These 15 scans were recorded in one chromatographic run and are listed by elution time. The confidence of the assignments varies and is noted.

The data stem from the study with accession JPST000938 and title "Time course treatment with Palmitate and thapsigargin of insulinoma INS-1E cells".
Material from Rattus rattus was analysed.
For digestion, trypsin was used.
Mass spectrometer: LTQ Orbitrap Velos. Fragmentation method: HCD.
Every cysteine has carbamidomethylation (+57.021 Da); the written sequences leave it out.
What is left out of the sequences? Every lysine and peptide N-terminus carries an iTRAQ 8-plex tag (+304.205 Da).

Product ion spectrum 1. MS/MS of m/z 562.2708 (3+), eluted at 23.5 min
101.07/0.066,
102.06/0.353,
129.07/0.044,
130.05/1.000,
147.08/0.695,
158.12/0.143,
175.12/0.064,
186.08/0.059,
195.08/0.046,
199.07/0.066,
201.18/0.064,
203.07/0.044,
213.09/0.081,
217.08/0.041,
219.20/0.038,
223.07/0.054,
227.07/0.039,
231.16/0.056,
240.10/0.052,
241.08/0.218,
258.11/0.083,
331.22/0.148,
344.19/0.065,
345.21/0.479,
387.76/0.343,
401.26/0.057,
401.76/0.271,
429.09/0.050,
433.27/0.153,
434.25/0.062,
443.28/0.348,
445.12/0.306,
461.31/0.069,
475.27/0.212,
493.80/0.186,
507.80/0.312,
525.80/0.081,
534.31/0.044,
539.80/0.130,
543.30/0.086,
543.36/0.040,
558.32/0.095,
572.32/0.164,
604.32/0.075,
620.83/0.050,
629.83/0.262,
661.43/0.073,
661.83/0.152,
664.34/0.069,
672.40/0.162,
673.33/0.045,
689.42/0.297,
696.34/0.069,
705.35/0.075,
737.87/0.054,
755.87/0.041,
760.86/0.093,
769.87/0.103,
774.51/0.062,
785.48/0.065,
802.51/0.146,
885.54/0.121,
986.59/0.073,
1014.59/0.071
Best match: RVEIM[Oxidation]EEDSEQ
ID confidence: 99%
Other contenders: none close
Fragment annotation: y1 +Q at 147.08, b1 +R at 461.31, b1++ at 231.16, b3 +VE at 689.42, b3++ at 345.21, b4 +I at 802.51, b4++ at 401.76, b5++ +M[Oxidation] at 475.27, b6++ +E at 539.80, b7++ +E at 604.32, b8++ +D at 661.83, b9++ +S at 705.35, b10++ +E at 769.87, y1-H2O at 129.07, y1-NH3 at 130.05, y2-H2O at 258.11, b2-NH3 at 543.36, b3-NH3 at 672.40, b4-NH3 at 785.48, b5-CH4SO at 885.54, b6-CH4SO at 1014.59, b9-H2O++ at 696.34, b10-H2O++ at 760.86, a3 at 661.43, a4 at 774.51, SE-H2O internal at 199.07, DS internal at 203.07, SE internal at 217.08, imm(Q) at 101.07, imm(E) at 102.06

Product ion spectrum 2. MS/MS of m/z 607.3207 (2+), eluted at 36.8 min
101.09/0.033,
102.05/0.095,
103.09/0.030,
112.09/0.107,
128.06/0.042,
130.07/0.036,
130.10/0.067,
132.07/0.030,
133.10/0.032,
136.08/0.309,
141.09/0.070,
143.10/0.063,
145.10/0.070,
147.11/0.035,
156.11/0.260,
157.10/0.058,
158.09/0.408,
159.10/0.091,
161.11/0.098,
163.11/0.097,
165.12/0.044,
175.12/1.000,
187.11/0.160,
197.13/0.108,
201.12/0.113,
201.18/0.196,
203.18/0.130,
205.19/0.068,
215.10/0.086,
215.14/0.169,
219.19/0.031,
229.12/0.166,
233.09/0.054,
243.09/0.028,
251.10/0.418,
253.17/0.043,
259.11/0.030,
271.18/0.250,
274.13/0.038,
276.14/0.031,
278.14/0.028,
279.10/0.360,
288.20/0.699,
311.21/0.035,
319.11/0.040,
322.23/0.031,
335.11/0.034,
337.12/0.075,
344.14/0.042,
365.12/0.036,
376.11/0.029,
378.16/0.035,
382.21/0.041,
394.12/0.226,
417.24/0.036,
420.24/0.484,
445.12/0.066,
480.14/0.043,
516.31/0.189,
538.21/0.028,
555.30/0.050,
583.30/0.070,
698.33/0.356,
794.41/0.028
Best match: DYDVEIR
ID confidence: 99%
Other contenders: none close
Fragment annotation: y1 +R at 175.12, y2 +I at 288.20, y3 +E at 417.24, y4 +V at 516.31, y6 +YD at 794.41, b1 +D at 420.24, b2 +Y at 583.30, b3 +D at 698.33, y1-NH3 at 158.09, y2-NH3 at 271.18, a2 at 555.30, DV-CO internal at 187.11, VE-CO internal at 201.12, DV internal at 215.10, VE internal at 229.12, YD-CO internal at 251.10, YD internal at 279.10, DVE internal at 344.14, YDV internal at 378.16, imm(E) at 102.05, imm(R-NH3) at 112.09, imm(Y) at 136.08

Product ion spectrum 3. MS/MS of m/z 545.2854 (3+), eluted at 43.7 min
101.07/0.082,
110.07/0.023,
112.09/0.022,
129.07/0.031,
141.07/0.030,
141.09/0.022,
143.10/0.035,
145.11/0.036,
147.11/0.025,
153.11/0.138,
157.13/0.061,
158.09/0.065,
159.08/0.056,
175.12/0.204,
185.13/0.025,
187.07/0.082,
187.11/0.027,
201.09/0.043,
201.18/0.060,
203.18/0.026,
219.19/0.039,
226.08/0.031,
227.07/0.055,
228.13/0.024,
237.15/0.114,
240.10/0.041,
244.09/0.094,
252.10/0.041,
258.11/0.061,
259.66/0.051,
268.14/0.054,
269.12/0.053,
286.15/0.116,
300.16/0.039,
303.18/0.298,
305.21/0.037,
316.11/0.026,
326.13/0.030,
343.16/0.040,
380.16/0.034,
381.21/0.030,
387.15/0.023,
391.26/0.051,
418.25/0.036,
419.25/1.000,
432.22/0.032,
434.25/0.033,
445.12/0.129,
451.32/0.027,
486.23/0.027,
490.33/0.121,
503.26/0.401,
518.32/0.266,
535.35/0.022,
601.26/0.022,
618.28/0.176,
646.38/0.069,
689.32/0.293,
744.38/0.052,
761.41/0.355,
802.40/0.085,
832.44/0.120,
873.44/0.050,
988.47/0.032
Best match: NVQDAIADAEQR
ID confidence: 99%
Other contenders: none close
Fragment annotation: y1 +R at 175.12, y2 +Q at 303.18, y3 +E at 432.22, y4 +A at 503.26, y5 +D at 618.28, y6 +A at 689.32, y7 +I at 802.40, y8 +A at 873.44, y9 +D at 988.47, b1 +N at 419.25, b2 +V at 518.32, b3 +Q at 646.38, b4 +D at 761.41, b5 +A at 832.44, y1-NH3 at 158.09, y2-NH3 at 286.15, y4-NH3 at 486.23, y5-NH3 at 601.26, b4-NH3 at 744.38, a1 at 391.26, a2 at 490.33, AI-CO internal at 157.13, DA-CO internal at 159.08, AI internal at 185.13, DA internal at 187.07, AE internal at 201.09, VQ internal at 228.13, EQ-H2O internal at 240.10, QD internal at 244.09, EQ internal at 258.11, DAI internal at 300.16, DAE internal at 316.11, VQD internal at 343.16, ADAE internal at 387.15, imm(Q) at 101.07, imm(R-NH3) at 112.09, intact tag at 305.21

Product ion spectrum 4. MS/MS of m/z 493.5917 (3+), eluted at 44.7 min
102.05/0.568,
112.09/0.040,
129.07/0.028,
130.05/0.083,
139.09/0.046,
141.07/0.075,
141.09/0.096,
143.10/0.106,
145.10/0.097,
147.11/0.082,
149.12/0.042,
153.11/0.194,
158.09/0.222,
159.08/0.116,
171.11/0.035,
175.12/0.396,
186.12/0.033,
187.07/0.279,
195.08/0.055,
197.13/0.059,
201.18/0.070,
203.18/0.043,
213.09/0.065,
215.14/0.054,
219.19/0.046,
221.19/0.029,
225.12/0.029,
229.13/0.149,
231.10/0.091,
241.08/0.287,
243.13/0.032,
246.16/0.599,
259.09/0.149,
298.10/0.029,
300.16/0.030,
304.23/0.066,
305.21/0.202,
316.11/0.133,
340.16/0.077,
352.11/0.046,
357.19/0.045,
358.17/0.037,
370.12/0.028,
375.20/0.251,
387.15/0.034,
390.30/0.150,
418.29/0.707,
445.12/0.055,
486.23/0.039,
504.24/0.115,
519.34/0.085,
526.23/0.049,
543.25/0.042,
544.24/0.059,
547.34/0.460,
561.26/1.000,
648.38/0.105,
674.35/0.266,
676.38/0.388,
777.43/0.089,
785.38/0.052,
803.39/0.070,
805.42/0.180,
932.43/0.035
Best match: IEEELGEEAR
ID confidence: 99%
Other contenders: none close
Fragment annotation: y1 +R at 175.12, y2 +A at 246.16, y3 +E at 375.20, y4 +E at 504.24, y5 +G at 561.26, y6 +L at 674.35, y7 +E at 803.39, y8 +E at 932.43, b1 +I at 418.29, b2 +E at 547.34, b3 +E at 676.38, b4 +E at 805.42, y1-NH3 at 158.09, y2-NH3 at 229.13, y3-H2O at 357.19, y3-NH3 at 358.17, y4-H2O at 486.23, y5-H2O at 543.25, y5-NH3 at 544.24, y7-H2O at 785.38, a1 at 390.30, a2 at 519.34, a3 at 648.38, a4 at 777.43, GE-CO internal at 159.08, LG internal at 171.11, GE internal at 187.07, EL-CO internal at 215.14, EL-H2O internal at 225.12, EE-CO internal at 231.10, EE-H2O internal at 241.08, EL internal at 243.13, EE internal at 259.09, GEE-H2O internal at 298.10, ELG internal at 300.16, GEE internal at 316.11, GEEA internal at 387.15, imm(E) at 102.05, imm(R-NH3) at 112.09, intact tag at 305.21

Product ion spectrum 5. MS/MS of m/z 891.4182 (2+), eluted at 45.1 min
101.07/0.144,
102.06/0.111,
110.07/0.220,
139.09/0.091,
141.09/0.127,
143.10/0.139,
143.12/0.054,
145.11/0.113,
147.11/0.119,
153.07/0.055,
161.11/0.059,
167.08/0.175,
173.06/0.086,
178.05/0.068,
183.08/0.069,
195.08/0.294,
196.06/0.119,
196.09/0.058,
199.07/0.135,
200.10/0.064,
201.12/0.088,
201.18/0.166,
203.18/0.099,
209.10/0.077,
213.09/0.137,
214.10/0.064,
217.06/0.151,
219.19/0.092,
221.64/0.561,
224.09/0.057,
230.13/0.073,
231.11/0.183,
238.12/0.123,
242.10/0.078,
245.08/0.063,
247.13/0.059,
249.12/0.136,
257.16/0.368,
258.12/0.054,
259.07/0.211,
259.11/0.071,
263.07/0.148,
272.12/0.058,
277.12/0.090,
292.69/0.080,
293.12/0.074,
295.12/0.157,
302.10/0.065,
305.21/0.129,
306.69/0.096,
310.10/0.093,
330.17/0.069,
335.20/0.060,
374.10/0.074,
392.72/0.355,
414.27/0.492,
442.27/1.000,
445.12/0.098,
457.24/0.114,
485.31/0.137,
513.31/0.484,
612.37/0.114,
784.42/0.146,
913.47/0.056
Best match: HAVGDEAQFEM[Oxidation]DI
ID confidence: 99%
Other contenders: none close
Fragment annotation: y2 +DI at 247.13, b1 +H at 442.27, b2 +A at 513.31, b3 +V at 612.37, b5 +GD at 784.42, b6 +E at 913.47, b6++ at 457.24, y3-CH4SO at 330.17, a1 at 414.27, a2 at 485.31, VGD internal at 272.12, GDE internal at 302.10, imm(Q) at 101.07, imm(E) at 102.06, imm(H) at 110.07, intact tag at 305.21

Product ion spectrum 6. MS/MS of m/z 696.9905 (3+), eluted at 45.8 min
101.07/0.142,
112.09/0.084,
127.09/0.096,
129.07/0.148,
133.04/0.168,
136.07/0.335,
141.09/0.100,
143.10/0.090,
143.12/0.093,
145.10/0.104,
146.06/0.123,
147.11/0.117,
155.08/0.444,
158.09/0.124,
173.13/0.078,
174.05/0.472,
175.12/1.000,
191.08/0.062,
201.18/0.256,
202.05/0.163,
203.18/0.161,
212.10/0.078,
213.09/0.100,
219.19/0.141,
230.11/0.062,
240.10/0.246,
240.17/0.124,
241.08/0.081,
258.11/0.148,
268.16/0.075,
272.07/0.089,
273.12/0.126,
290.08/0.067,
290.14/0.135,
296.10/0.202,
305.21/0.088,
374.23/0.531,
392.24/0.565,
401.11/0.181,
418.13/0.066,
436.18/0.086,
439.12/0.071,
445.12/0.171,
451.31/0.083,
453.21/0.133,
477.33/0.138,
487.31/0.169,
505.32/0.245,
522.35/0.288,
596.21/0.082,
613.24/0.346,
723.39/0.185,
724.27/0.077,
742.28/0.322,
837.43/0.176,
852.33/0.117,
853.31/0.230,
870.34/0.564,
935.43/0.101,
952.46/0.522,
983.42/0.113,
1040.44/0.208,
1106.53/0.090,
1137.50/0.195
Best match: not identified

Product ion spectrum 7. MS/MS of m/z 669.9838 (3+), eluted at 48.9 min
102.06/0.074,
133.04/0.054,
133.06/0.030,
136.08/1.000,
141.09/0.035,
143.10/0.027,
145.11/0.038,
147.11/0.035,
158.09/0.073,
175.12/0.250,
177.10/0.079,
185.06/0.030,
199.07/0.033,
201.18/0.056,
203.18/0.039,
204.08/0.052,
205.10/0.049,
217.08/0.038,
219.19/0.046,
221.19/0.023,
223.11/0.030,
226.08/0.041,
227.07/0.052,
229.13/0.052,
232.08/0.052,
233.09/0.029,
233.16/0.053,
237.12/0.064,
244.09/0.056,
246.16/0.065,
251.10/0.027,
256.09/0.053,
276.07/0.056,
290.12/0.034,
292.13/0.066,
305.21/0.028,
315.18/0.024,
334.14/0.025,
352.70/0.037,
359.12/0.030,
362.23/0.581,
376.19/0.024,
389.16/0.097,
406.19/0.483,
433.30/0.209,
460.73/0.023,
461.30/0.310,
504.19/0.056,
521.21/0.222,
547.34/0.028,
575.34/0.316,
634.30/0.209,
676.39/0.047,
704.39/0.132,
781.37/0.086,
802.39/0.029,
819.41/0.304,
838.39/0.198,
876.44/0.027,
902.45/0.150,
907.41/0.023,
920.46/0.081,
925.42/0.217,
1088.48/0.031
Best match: GVNEDTYSGFLDCAR
ID confidence: 99%
Other contenders: none close
Fragment annotation: y1 +R at 175.12, y2 +A at 246.16, y3 +C at 406.19, y4 +D at 521.21, y5 +L at 634.30, y6 +F at 781.37, y7 +G at 838.39, y8 +S at 925.42, y9 +Y at 1088.48, b1 +G at 362.23, b2 +V at 461.30, b3 +N at 575.34, b4 +E at 704.39, b5 +D at 819.41, b6 +T at 920.46, y1-NH3 at 158.09, y2-NH3 at 229.13, y3-NH3 at 389.16, y4-NH3 at 504.19, y8-H2O at 907.41, b5-NH3 at 802.39, b6-H2O at 902.45, a2 at 433.30, a4 at 676.39, GF-CO internal at 177.10, DT-H2O internal at 199.07, CA-CO internal at 204.08, GF internal at 205.10, DT internal at 217.08, YS-CO internal at 223.11, NE-H2O internal at 226.08, CA internal at 232.08, YS-H2O internal at 233.09, NE internal at 244.09, YS internal at 251.10, DC internal at 276.07, SGF internal at 292.13, NED internal at 359.12, FLD internal at 376.19, imm(E) at 102.06, imm(C(cam)) at 133.04, imm(Y) at 136.08, intact tag at 305.21

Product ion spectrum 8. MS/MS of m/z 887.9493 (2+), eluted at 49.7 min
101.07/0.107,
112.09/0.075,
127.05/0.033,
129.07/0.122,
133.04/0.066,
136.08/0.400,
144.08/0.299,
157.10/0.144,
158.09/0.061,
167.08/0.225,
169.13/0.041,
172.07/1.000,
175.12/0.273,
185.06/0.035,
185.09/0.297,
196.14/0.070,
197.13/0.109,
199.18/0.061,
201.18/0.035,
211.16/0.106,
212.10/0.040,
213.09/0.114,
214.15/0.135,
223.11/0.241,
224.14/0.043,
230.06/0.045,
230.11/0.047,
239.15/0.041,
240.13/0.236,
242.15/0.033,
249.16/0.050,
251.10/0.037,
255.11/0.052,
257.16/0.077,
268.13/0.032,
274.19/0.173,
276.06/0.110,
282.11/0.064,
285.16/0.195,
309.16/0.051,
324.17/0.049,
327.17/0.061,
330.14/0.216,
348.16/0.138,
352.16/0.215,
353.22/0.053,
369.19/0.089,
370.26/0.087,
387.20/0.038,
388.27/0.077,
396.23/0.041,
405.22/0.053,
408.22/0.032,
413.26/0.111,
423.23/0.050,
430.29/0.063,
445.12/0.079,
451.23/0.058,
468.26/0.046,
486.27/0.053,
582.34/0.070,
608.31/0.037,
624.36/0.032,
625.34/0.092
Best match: unknown

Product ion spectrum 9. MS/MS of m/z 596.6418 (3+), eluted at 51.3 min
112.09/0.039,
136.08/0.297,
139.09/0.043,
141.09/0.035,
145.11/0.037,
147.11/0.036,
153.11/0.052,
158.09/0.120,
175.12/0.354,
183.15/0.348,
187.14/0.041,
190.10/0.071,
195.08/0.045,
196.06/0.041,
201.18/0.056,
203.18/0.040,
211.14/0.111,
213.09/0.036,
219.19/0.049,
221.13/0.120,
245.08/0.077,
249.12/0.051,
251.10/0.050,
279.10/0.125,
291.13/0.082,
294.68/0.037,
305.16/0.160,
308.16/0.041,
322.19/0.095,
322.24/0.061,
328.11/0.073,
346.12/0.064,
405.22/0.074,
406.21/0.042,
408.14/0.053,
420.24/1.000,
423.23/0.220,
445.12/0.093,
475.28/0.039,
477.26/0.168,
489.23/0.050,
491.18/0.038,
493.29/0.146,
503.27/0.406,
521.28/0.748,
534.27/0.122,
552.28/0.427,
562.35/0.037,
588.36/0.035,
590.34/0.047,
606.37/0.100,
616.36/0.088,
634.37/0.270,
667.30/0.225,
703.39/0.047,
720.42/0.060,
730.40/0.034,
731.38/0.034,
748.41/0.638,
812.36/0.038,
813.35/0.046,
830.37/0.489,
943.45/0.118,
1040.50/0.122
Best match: DTINPLYDETFR
ID confidence: 99%
Other contenders: none close
Fragment annotation: y1 +R at 175.12, y2 +F at 322.19, y3 +T at 423.23, y4 +E at 552.28, y5 +D at 667.30, y6 +Y at 830.37, y7 +L at 943.45, y8 +P at 1040.50, b1 +D at 420.24, b2 +T at 521.28, b3 +I at 634.37, b4 +N at 748.41, y1-NH3 at 158.09, y2-NH3 at 305.16, y3-H2O at 405.22, y3-NH3 at 406.21, y4-H2O at 534.27, y6-H2O at 812.36, y6-NH3 at 813.35, b2-H2O at 503.27, b3-H2O at 616.36, b4-H2O at 730.40, b4-NH3 at 731.38, a2 at 493.29, a3 at 606.37, a4 at 720.42, PL-CO internal at 183.15, PL internal at 211.14, TF-CO internal at 221.13, DE internal at 245.08, TF internal at 249.12, YD-CO internal at 251.10, YD internal at 279.10, DET-H2O internal at 328.11, DET internal at 346.12, YDE internal at 408.14, PLYD internal at 489.23, imm(R-NH3) at 112.09, imm(Y) at 136.08

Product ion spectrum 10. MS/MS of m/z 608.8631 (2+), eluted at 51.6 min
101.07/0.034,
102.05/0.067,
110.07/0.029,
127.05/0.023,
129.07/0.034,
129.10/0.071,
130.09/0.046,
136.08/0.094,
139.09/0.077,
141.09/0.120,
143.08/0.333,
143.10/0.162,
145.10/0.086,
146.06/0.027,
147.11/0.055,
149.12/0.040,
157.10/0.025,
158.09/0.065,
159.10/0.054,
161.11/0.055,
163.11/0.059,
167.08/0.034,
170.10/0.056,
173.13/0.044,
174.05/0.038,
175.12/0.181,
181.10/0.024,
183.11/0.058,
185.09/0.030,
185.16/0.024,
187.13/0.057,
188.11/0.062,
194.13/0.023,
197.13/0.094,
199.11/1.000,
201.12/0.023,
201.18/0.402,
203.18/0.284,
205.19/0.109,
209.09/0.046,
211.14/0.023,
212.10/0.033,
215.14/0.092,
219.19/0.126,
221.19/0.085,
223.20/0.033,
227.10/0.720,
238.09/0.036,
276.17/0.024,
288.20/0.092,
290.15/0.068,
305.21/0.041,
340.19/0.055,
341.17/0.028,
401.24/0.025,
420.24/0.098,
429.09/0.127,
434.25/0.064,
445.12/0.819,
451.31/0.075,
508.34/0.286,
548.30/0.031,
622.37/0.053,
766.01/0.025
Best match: none found

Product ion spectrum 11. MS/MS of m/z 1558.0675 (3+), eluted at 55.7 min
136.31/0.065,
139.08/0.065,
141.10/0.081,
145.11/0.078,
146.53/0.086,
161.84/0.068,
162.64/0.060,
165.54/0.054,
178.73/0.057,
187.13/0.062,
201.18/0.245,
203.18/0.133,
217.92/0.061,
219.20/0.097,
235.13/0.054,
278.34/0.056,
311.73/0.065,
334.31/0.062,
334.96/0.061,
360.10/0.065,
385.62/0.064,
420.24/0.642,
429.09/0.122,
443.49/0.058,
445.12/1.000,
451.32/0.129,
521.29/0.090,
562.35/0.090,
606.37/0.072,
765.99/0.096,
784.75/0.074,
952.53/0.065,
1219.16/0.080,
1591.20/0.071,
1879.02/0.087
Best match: no confident match

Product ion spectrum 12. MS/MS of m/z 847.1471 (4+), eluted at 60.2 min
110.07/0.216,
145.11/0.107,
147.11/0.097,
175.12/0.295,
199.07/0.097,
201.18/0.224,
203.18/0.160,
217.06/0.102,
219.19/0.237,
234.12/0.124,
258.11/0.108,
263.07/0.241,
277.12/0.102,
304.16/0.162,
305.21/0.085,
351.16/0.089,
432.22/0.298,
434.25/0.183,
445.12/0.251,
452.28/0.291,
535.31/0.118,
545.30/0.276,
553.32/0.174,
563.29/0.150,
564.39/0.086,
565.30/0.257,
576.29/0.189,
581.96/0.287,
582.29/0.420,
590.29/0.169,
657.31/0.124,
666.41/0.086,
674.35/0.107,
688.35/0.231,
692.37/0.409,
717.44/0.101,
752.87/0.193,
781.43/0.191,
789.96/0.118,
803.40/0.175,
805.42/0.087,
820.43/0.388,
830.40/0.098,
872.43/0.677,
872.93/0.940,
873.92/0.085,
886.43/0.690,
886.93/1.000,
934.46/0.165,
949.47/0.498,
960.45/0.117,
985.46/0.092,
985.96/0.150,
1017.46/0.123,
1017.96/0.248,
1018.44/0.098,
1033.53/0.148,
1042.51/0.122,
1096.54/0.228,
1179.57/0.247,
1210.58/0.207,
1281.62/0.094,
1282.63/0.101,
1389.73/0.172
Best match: no peptide assigned

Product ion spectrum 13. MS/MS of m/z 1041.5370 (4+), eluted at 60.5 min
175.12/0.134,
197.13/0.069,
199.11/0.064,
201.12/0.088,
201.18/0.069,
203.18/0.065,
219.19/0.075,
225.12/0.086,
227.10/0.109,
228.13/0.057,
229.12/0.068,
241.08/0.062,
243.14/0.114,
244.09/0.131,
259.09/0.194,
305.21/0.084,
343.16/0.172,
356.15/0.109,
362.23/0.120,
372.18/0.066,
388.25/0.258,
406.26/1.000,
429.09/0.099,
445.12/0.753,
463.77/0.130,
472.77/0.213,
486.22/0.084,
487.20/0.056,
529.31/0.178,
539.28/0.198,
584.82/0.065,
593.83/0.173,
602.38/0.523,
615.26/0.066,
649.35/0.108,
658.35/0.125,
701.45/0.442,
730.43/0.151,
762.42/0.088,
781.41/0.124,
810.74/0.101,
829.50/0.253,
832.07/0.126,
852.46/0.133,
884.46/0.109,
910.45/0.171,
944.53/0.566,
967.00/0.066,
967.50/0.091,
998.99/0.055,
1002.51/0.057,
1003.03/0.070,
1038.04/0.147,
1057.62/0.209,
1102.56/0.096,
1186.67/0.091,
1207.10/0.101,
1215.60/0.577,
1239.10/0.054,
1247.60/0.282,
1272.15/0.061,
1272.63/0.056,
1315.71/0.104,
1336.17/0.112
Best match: TPVVQDLEELGALPEEAAGGDEDREKEILM[Oxidation]ER
ID confidence: 90%
Other contenders: none close
Fragment annotation: y1 +R at 175.12, y9++ at 762.42, y11++ +ED at 884.46, y14++ +GGD at 998.99, y19++ at 1247.60, y19+++ at 832.07, b1 +T at 406.26, b3 +PV at 602.38, b4 +V at 701.45, b5 +Q at 829.50, b6 +D at 944.53, b7 +L at 1057.62, b8 +E at 1186.67, b9 +E at 1315.71, y9-CH4SO++ at 730.43, y11-CH4SO++ at 852.46, y14-CH4SO++ at 967.00, y19-CH4SO++ at 1215.60, y19-NH3++ at 1239.10, VQD internal at 343.16, PEE internal at 356.15, LEE internal at 372.18, QDLE internal at 486.22, DLEE internal at 487.20, PVVQD internal at 539.28, intact tag at 305.21, y14-CH4SO++ iso1 at 967.50

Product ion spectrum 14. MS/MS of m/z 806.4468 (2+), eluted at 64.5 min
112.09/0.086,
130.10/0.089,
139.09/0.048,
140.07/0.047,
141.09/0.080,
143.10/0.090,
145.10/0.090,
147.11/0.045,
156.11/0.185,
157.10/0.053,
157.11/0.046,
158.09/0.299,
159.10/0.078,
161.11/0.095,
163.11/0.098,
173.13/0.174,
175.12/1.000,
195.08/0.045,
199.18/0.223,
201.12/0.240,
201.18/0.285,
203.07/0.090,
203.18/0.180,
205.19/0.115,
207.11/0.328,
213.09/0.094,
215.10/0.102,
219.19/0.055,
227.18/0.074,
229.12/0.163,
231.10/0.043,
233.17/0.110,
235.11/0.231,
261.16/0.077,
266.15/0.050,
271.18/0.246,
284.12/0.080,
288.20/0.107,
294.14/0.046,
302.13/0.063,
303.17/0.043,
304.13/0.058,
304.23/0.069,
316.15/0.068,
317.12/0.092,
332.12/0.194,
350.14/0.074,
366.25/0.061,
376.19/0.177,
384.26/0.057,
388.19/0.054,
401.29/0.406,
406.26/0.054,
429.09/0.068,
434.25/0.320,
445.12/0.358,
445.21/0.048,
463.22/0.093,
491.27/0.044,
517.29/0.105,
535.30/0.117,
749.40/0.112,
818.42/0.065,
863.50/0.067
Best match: ETVDSFLDLLR
ID confidence: 99%
Other contenders: none close
Fragment annotation: y1 +R at 175.12, y2 +L at 288.20, y3 +L at 401.29, y7 at 863.50, b1 +E at 434.25, b2 +T at 535.30, b4 +VD at 749.40, y1-H2O at 157.11, y1-NH3 at 158.09, y2-NH3 at 271.18, y3-NH3 at 384.26, b2-H2O at 517.29, b5-H2O at 818.42, a1 at 406.26, VDS-H2O internal at 284.12, VDS internal at 302.13, TVD internal at 316.15, DSF-H2O internal at 332.12, DSF internal at 350.14, FLD internal at 376.19, DSFL internal at 463.22, imm(R-NH3) at 112.09

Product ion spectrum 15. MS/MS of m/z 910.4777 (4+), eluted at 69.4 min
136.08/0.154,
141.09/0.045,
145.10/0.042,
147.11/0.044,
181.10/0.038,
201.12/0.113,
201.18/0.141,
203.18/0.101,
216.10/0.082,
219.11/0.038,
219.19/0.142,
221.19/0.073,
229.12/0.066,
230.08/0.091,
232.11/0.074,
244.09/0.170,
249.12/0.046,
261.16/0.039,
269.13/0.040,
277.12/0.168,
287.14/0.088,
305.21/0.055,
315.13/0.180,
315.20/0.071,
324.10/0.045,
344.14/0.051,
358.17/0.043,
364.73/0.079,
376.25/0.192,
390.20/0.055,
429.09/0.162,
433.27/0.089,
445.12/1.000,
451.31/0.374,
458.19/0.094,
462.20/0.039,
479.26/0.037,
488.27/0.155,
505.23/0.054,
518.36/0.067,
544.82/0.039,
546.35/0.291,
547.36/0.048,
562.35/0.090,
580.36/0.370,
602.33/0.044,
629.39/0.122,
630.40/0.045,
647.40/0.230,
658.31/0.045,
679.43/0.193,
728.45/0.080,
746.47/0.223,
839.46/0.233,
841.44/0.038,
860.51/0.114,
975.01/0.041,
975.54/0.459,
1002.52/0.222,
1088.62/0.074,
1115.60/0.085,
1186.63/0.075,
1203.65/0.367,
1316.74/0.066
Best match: AGLTVNDIDIFEINEAFASQALYCVEK
ID confidence: 99%
Other contenders: none close
Fragment annotation: y1 +K at 451.31, y2 +E at 580.36, y3 +V at 679.43, y4 +C at 839.46, y5 +Y at 1002.52, y6 +L at 1115.60, y7 +A at 1186.63, b1 +A at 376.25, b2 +G at 433.27, b3 +L at 546.35, b4 +T at 647.40, b5 +V at 746.47, b6 +N at 860.51, b7 +D at 975.54, b8 +I at 1088.62, b9 +D at 1203.65, b10 +I at 1316.74, y2-H2O at 562.35, b4-H2O at 629.39, b5-H2O at 728.45, a3 at 518.36, TV internal at 201.12, SQ internal at 216.10, AF internal at 219.11, DI internal at 229.12, ND internal at 230.08, NE internal at 244.09, FE-CO internal at 249.12, IF internal at 261.16, ASQ-H2O internal at 269.13, FE internal at 277.12, ASQ internal at 287.14, NEA internal at 315.13, YC internal at 324.10, DID internal at 344.14, ASQA internal at 358.17, IFE internal at 390.20, NDID internal at 458.19, NEAF internal at 462.20, DIFE internal at 505.23, imm(Y) at 136.08, intact tag at 305.21, b3 iso1 at 547.36, b4-H2O iso1 at 630.40